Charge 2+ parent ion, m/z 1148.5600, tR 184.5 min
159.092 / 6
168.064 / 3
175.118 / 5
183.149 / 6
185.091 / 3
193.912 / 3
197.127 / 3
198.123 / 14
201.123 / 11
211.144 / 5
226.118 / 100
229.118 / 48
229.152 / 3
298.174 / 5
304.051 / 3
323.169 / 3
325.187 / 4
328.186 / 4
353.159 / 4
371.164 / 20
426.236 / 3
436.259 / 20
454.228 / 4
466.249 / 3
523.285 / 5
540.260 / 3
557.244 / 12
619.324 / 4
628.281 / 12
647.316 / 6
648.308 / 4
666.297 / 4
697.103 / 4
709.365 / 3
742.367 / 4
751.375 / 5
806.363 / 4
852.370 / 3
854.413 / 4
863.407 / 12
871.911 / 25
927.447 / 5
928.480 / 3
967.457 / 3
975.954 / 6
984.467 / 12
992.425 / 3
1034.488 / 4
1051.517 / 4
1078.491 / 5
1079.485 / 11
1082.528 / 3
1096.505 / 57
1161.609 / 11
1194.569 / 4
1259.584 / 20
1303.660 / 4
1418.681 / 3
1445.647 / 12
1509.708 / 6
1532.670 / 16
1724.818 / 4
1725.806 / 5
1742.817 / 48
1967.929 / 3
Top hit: VEVPQPLSWYPEELAWHTN as its M+1 isotope
Confidence: 0.90
Modifications: none
Formula: C108H151N25O31
Calculated monoisotopic mass: 2294.1008 Da
Explained intensity: 74%
Backbone bonds with an ion: 9 of 18
Source protein: RNA cytosine C(5)-methyltransferase NSUN2 (NSUN2, Q08J23)
Position in protein: 112-130
Taxon: Homo sapiens
Neutral mass: 2295.105 Da (M+1 peak)
Peak labels: 371.164 is y3 +HTN | 557.244 is y4 +W | 628.281 is y5 +A | 1096.505 is y9 | 1445.647 is y11 +WY | 1532.670 is y12 +S | 1742.817 is y14 +PL | 871.911 is y14++ | 1967.929 is y16 +PQ | 984.467 is y16++ | 229.118 is b2 +VE | 328.186 is b3 +V | 353.159 is y3-H2O | 1078.491 is y9-H2O | 1079.485 is y9-NH3 | 1724.818 is y14-H2O | 975.954 is y16-NH3++ | 201.123 is a2 | 183.149 is internal-PL-CO | 197.127 is internal-VP | 198.123 is internal-PQ-CO | 211.144 is internal-PL | 226.118 is internal-PQ | 298.174 is internal-PLS | 323.169 is internal-PQP | 325.187 is internal-VPQ | 426.236 is internal-QPLS | 454.228 is internal-EVPQ | 523.285 is internal-PQPLS | 647.316 is internal-PLSWY | 709.365 is internal-PQPLSW | 159.092 is immonium W

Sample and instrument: The biological source of the sample is Homo sapiens. Fragmentation: HCD.